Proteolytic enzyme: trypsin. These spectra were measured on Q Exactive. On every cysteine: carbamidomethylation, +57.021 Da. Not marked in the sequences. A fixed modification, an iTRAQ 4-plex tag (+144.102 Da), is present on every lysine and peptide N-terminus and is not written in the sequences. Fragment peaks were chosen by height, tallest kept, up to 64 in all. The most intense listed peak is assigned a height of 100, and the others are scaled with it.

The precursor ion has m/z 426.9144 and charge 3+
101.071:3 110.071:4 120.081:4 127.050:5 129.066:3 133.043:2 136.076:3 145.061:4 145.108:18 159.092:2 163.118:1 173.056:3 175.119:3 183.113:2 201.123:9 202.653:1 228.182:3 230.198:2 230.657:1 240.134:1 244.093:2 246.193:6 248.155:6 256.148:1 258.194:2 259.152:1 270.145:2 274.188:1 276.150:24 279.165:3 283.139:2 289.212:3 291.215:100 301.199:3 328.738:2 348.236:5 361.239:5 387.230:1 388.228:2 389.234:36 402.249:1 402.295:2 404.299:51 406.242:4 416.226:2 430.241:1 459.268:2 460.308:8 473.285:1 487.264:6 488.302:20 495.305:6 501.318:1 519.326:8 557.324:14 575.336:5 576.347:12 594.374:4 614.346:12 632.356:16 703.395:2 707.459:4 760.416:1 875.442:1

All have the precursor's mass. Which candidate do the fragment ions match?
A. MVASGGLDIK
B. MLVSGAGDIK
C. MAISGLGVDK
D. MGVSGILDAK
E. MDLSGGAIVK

Answer: B, MLVSGAGDIK. Ion types: b and y; matched: 7 for A, 13 for B, 3 for C, 2 for D and 2 for E.

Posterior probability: 99%
Fragment assignments:
101.071: int GA-28
127.050: int SG-18
129.066: int GA
145.061: int SG
145.108: tag ion
173.056: int GD
202.653: y(2)^2+
244.093: int AGD
248.155: a(1)
274.188: y(1)-17
276.150: b(1)
291.215: y(1)
361.239: a(2)
389.234: b(2)
404.299: y(2)
460.308: a(3)
488.302: b(3)
501.318: y(3)-18
519.326: y(3)
557.324: b(4)-18
575.336: b(4)
576.347: y(4)
614.346: b(5)-18
632.356: b(5)
703.395: b(6)
760.416: b(7)
875.442: b(8)